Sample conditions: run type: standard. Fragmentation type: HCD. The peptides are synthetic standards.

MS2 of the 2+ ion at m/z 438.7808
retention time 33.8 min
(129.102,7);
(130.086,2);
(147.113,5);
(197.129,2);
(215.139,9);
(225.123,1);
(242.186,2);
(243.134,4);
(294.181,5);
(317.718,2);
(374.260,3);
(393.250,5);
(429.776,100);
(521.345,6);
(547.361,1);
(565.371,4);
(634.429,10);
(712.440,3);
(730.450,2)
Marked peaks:
y1: 147.113
y2: 294.181
y3: 393.250
y4: 521.345
y5: 634.429
y5^2+: 317.718
y6^2+: 374.260
b2: 243.134
b6: 730.450
y1-18: 129.102
y1-17: 130.086
b2-18: 225.123
b5-18: 565.371
b6-18: 712.440
a2: 215.139
precursor-18^2+: 429.776
int(LK): 242.186
Leading candidate: ELLKVFK
How sure: near certain
PTMs: none; Theoretical neutral mass: 875.5480 Da; Precursor error: -1.1 ppm; Explained intensity: 98%; Bonds covered: 6 of 6; Residues the ladder does not order: none